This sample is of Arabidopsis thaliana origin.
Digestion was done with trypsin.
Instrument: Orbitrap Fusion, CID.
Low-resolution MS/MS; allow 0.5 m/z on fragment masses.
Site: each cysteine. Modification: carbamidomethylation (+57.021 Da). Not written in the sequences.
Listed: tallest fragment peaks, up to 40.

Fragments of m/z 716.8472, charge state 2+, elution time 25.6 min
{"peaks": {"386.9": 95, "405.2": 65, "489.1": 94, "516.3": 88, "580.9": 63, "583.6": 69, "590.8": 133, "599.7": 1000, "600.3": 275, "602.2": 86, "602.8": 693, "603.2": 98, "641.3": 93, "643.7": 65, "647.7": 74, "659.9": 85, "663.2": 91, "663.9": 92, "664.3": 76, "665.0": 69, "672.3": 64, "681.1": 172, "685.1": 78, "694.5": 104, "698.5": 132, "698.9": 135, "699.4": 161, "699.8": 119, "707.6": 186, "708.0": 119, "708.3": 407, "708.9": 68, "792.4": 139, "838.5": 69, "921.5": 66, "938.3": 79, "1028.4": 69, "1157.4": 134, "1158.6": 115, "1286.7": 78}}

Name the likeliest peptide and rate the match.
NRQLEQQMEEK 0.99

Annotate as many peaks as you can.
707.6,precursor-H2O 2+
792.4,y6
1157.4,b9
641.3,b5
659.9,y10 2+
1286.7,b10
1028.4,b8
921.5,y7
405.2,y3
643.7,b10 2+

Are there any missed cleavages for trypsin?
The peptide has 1, after R2.

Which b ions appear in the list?
b5, b8, b9 and b10.